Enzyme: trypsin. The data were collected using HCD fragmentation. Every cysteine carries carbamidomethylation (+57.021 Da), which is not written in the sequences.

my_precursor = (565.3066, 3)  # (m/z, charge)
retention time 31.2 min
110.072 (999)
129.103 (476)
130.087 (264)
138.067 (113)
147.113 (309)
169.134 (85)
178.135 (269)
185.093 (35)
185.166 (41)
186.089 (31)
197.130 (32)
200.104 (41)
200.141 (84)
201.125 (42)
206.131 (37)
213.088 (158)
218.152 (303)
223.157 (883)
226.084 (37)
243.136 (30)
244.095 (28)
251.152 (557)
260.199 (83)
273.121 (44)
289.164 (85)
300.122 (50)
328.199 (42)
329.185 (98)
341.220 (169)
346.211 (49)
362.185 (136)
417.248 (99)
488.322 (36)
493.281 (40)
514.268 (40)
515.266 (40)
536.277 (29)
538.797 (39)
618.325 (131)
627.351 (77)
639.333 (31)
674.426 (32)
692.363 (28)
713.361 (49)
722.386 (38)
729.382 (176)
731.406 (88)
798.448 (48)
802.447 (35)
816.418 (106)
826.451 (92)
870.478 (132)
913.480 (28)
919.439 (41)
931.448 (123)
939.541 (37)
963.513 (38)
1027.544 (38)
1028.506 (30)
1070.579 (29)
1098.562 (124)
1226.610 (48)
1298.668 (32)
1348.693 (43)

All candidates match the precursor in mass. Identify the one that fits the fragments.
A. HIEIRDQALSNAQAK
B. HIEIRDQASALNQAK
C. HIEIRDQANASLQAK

The answer is A, HIEIRDQALSNAQAK. Matching b and y ions: 14 for A, 10 for B and 10 for C.

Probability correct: 99%
Marked peaks: {"imm(H)": 110.072, "y1-H2O": 129.103, "y1-NH3": 130.087, "y1": 147.113, "internal NA": 186.089, "internal QA": 200.104, "y2-H2O": 200.141, "y2-NH3": 201.125, "y2": 218.152, "a2": 223.157, "internal IE": 243.136, "internal DQ": 244.095, "b2": 251.152, "internal SNA": 273.121, "y3-H2O": 328.199, "y3-NH3": 329.185, "y3": 346.211, "b3-H2O": 362.185, "y4": 417.248, "b4": 493.281, "y5-NH3": 514.268, "b9²⁺": 538.797, "y6": 618.325, "b11²⁺": 639.333, "y13²⁺": 722.386, "y7": 731.406, "y8": 802.447, "y9-NH3": 913.480, "b8": 963.513, "y10-NH3": 1028.506, "b12": 1348.693}